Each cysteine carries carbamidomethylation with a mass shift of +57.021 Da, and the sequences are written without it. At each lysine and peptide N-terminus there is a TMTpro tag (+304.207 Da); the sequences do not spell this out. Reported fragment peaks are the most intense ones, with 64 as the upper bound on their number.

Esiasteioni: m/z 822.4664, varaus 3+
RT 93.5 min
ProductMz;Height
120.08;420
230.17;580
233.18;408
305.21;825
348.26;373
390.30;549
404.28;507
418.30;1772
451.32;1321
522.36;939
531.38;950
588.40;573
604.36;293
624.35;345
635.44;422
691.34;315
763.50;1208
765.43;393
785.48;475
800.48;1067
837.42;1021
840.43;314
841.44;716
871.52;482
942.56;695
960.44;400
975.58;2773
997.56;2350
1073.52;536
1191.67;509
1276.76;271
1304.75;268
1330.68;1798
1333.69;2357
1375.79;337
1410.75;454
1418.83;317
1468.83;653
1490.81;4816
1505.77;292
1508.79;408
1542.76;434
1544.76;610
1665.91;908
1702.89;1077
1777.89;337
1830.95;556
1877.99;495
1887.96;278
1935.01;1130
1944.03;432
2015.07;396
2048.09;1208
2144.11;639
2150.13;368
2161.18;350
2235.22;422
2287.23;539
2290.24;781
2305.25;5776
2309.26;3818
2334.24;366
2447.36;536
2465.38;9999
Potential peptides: unidentified
Measured neutral mass: 2464.377 Da

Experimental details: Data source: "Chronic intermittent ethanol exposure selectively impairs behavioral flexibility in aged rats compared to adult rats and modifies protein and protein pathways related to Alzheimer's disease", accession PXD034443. organism=Rattus norvegicus. Experimental condition: material: hippocampus; time: aged (70 weeks old at start); tmt mix: ethanol gavage and water gavage rats; fraction: 17. Proteins were subjected to digestion with trypsin. MS instrument: Q Exactive HF.